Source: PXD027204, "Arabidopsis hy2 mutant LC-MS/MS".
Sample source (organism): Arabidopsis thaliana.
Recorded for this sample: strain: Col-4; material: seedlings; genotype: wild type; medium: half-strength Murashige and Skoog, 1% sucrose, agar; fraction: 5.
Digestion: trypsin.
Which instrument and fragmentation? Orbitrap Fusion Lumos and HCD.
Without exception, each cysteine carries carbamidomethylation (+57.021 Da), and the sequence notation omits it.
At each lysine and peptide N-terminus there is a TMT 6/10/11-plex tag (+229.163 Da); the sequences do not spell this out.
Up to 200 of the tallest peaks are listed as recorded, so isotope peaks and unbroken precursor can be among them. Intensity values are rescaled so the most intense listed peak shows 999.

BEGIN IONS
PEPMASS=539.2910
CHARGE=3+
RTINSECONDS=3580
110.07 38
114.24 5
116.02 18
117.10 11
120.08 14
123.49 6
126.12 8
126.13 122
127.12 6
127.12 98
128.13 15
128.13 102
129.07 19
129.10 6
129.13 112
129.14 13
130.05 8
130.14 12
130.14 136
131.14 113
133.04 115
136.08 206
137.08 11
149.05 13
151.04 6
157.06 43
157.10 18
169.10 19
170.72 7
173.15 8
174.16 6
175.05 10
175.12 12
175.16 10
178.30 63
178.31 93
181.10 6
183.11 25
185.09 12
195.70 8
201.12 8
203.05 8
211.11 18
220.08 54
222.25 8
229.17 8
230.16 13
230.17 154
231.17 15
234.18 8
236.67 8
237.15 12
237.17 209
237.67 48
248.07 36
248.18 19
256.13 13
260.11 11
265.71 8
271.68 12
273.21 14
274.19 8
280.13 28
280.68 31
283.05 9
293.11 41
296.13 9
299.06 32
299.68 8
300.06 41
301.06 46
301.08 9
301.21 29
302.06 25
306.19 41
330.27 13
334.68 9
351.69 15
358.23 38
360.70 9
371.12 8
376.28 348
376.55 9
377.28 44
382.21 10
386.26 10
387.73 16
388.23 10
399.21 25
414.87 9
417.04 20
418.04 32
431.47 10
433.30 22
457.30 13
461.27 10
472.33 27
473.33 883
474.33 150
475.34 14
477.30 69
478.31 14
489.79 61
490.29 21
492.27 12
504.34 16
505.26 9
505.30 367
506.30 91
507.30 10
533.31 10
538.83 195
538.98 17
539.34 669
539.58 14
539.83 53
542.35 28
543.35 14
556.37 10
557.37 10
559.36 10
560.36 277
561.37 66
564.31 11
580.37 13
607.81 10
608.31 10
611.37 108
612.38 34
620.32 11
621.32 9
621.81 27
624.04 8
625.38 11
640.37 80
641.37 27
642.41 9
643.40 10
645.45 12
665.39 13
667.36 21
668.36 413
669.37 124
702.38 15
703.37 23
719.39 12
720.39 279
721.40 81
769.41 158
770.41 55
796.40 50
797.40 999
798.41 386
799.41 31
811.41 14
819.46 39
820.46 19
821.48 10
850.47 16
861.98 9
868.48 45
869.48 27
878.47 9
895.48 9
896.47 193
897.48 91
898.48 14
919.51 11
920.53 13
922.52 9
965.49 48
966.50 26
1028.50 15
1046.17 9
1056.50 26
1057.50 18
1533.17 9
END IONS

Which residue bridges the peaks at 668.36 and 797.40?
gap=129.04; residue=glutamate (E); residue mass=129.04

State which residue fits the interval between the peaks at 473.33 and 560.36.
The difference is 87.03, which corresponds to serine (S), residue mass 87.03.

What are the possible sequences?
AGFYEVCSPK
Conf.: 99%
Could also be: n/a

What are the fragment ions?
797.40 b5, 473.33 y2, 668.36 b4, 798.41 b5 iso1, 505.30 b3, 376.28 y1, 720.39 y4, 560.36 y3, 237.17 y2++, 136.08 imm. Y, 896.47 b6, 769.41 a5, 230.17 intact tag, 474.33 y2 iso1, 130.14 reporter, 669.37 b4 iso1, 126.13 reporter, 133.04 imm. C(cam), 131.14 reporter, 129.13 reporter, 128.13 reporter, 127.12 reporter, 506.30 b3 iso1, 897.48 b6 iso1, 721.40 y4 iso1, 640.37 a4, 477.30 a3, 561.37 y3 iso1, 770.41 a5 iso1, 220.08 int CS-CO, 237.67 y2++ iso1, 868.48 a6, 377.28 y1 iso1, 293.11 int YE, 819.46 y5, 358.23 b2, 248.07 int CS, 799.41 b5 iso2, 280.68 y3++, 301.21 b1, 542.35 y3-H2O, 869.48 a6 iso1, 641.37 a4 iso1, 1056.50 b7, 703.37 y4-NH3, 820.46 y5 iso1, 157.10 int SP-CO, 1057.50 b7 iso1, 128.13 reporter, 351.69 y4-H2O++, 1028.50 a7, 702.38 y4-H2O, 231.17 intact tag iso1, 273.21 a1, 478.31 a3 iso1, 120.08 imm. F, 898.48 b6 iso2, 543.35 y3-H2O iso1, 129.14 reporter, 130.14 reporter, 185.09 int SP, 271.68 y3-H2O++, 260.11 int VC, 137.08 imm. Y iso1, 507.30 b3 iso2, 878.47 b6-H2O, 360.70 y4++, 126.12 reporter, 127.12 reporter

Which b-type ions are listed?
b1, b2, b3, b4, b5, b6 and b7.

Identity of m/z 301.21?
That's b1 at m/z 301.21, in other words the first residue (A), charge 1+.